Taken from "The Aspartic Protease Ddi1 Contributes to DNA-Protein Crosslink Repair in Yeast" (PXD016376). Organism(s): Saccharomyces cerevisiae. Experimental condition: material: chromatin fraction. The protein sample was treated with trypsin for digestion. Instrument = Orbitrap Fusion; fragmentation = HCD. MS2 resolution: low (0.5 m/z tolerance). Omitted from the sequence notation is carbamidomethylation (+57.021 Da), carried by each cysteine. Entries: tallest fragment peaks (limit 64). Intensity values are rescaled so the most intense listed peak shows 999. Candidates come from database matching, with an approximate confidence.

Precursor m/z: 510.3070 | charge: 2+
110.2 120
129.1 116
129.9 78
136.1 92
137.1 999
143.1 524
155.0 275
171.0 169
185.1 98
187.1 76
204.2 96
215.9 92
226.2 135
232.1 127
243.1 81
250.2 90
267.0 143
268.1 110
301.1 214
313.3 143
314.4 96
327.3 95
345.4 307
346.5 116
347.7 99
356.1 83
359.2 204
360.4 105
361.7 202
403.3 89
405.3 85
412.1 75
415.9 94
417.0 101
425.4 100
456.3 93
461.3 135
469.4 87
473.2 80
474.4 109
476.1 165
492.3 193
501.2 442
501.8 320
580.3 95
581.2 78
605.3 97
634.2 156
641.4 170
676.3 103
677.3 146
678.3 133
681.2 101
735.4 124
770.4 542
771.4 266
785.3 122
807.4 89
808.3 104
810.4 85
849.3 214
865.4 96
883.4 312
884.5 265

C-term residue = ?
Lysine (K)

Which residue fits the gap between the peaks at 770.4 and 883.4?
The gap equals 113.0 and corresponds to leucine or isoleucine (L/I), which has a residue mass of 113.1.

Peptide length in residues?
Its length is 9 residues.

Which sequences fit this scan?
K[Label:13C(6)15N(2)]LESQLSAK[Label:13C(6)15N(2)] (99%)

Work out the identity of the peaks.
137.1 -> y1-H2O+; 155.0 -> y1+; 226.2 -> y2+; 232.1 -> b2-H2O+; 250.2 -> b2+; 313.3 -> y3+; 501.2 -> precursor-H2O++; 641.4 -> y6+; 770.4 -> y7+; 771.4 -> y7+ isotope; 865.4 -> b8+; 883.4 -> y8+

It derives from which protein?
GrpE protein homolog, mitochondrial (MGE1, P38523), residues 69 to 77.

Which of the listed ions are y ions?
y1, y2, y3, y6, y7 and y8.

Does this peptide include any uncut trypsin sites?
There are none.